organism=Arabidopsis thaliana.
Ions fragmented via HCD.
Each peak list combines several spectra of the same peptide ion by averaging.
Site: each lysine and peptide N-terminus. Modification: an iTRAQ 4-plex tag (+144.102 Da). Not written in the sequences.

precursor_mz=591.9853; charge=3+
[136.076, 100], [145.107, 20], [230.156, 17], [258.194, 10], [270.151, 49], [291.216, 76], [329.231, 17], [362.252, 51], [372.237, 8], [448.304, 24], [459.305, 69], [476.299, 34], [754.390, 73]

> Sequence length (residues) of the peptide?
It contains 13 residues.

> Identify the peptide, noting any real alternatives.
LAFYDYIGNNPAK
Confidence in the match: high
Alternative assignments: none found

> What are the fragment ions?
immonium Y at 136.076, tag ion at 145.107, y3 2+ at 230.156, b1 at 258.194, y1 at 291.216, b2 at 329.231, y2 at 362.252, a3 at 448.304, y3 at 459.305, b3 at 476.299, b5 at 754.390

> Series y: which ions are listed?
y1, y2 and y3.

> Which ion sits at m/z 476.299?
You are looking at b3 at m/z 476.299, which corresponds to the first 3 residues (LAF), charge 1+.

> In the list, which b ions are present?
b1, b2, b3 and b5.

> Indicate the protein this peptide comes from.
Photosystem II CP47 reaction center protein (psbB, P56777), residues 309 to 321.